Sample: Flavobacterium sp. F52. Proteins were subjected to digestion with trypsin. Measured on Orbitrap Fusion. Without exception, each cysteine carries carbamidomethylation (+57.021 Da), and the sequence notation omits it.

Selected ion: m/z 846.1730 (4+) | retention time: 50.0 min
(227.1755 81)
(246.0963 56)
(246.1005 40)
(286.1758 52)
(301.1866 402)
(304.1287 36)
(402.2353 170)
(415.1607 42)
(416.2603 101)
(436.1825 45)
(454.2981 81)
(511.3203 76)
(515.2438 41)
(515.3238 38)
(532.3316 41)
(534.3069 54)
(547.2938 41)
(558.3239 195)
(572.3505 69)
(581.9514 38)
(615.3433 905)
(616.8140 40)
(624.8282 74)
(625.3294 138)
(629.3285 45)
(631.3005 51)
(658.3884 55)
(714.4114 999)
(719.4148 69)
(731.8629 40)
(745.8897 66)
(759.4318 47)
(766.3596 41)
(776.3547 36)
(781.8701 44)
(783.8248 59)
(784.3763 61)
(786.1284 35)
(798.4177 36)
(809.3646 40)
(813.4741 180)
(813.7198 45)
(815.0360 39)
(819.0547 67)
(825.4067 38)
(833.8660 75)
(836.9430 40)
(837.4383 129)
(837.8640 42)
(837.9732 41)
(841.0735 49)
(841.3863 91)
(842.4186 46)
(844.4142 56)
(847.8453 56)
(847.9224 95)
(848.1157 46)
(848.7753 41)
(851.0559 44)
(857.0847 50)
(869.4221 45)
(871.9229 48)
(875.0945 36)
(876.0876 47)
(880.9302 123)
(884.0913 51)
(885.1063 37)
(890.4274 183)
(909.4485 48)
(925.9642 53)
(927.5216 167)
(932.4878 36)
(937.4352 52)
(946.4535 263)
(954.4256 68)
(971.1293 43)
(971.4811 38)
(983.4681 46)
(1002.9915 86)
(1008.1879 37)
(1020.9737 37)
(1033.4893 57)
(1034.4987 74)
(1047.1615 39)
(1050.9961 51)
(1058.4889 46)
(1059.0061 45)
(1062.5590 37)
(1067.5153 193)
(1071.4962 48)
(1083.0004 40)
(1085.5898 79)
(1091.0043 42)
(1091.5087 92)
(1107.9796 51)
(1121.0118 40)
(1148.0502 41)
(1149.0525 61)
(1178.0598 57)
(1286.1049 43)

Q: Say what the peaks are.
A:
- y3 +PGK, 301.1866
- y4 +T, 402.2353
- y6 +GV, 558.3239
- y7 +G, 615.3433
- y8 +V, 714.4114
- y9 +V, 813.4741
- y10 +N, 927.5216
- y12 +GT, 1085.5898
- y13²⁺ +Y, 624.8282
- y15²⁺ +IE, 745.8897
- y26³⁺, 875.0945
- b2 +II, 227.1755
- b4 +VQ, 454.2981
- b5 +G, 511.3203
- b6 +F, 658.3884
- b7 +T, 759.4318
- b17²⁺, 880.9302
- b18²⁺ +M, 946.4535
- b19²⁺ +I, 1002.9915
- b20²⁺ +E, 1067.5153
- b21²⁺ +Y, 1149.0525
- b17-H2O²⁺, 871.9229
- b18-H2O²⁺, 937.4352
- b20-NH3²⁺, 1059.0061
- int(YGTN), 436.1825

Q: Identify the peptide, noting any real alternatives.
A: IIVQGFTGSEGTFHASQMIEYGTNVVGGVTPGK
How sure: high
Likely interfering peptide: TVGEQLSQQFGVGLAR (2+, m/z 845.45): y4 416.2603, b5 515.2438, y5 515.3238, y6 572.3505, y7 719.4148, b9 971.4811, y10 1062.5590